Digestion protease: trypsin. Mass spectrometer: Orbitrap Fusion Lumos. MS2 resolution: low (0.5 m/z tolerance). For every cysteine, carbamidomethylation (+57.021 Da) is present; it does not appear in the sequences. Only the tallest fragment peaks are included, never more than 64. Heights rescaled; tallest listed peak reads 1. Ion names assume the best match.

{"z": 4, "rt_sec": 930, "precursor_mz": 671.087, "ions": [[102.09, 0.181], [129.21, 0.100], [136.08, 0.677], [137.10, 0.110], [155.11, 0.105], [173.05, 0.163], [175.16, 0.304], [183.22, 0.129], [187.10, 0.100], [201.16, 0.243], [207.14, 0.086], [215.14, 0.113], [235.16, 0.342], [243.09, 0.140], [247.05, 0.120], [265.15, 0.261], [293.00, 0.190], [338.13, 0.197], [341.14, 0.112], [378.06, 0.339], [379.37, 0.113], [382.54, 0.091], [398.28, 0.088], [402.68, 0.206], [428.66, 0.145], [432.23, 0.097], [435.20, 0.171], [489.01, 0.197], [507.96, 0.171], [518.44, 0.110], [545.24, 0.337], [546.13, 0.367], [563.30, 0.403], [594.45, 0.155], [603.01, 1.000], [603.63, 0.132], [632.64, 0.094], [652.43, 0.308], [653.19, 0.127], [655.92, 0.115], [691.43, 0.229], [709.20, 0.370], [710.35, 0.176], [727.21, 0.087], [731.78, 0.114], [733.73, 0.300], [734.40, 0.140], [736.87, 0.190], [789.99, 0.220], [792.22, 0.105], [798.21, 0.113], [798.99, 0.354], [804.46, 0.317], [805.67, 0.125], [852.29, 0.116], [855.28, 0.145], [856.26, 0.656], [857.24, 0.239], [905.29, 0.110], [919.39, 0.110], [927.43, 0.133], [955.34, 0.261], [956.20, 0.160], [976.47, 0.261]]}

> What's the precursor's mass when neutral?
2680.319 Da, where the mass equals 4 times (m/z − 1.00728).

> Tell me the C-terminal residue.
Arginine, symbol R.

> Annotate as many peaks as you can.
a(1) = 102.09 | Imm-Y = 136.08 | a(2) = 173.05 | y(1) = 175.16 | b(2) = 201.16 | y(3) = 435.20 | y(8)(2+) = 489.01 | y(4)-H2O or y(9)(2+) = 545.24 | y(4) = 563.30 | y(10)(2+) = 603.01 | y(15)(3+) = 603.63 | y(11)(2+) = 652.43 | y(5) = 691.43 | b(6) = 727.21 | y(12)(2+) = 733.73 | y(6) = 804.46 | y(14)(2+) = 855.28 | y(7) = 919.39 | b(8)-H2O = 955.34 | b(8)-H2O isotope = 956.20 | y(8) = 976.47

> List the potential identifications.
EAEPHYM(+15.99)VLEYVDLGDLKQFLR (firm, 99%)

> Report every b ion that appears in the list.
b2 and b6.

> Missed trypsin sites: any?
The sequence shows 1: after K18.